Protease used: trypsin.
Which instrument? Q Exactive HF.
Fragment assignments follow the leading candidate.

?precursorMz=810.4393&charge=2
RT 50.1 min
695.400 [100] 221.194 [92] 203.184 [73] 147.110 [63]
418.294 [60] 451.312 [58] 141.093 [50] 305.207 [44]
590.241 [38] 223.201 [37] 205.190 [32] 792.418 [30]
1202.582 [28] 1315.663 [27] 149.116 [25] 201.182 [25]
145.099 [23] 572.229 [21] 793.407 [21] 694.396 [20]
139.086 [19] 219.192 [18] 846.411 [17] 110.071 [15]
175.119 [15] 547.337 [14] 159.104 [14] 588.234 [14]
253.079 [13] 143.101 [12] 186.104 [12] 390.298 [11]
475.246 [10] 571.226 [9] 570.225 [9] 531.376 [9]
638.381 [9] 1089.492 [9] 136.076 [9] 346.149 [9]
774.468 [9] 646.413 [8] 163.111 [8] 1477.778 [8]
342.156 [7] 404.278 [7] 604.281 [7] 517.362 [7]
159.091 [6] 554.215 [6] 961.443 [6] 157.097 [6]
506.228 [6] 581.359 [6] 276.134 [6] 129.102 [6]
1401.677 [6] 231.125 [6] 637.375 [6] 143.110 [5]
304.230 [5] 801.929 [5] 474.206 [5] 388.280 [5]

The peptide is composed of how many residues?
10 residues long.

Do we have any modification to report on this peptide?
Yep: an iTRAQ 8-plex tag on the N-terminus.

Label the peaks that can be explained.
175.119	y1
475.246	y3
604.281	y4
846.411	y6
961.443	y7
1089.492	y8
1202.582	y9
418.294	b1
531.376	b2
774.468	b4
390.298	a1
801.929	precursor-NH3^2+
110.071	H immonium
136.076	Y immonium

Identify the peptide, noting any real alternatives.
(+304.21)-ILQDIEEHYR (99%)

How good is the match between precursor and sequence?
We calculate m/z 810.4384, so the error is +1.2 ppm.

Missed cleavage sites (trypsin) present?
There are none.

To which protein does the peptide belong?
Eukaryotic initiation factor 4A (U5YDS9), residues 405 to 414 (other genes whose proteins hold it: 2).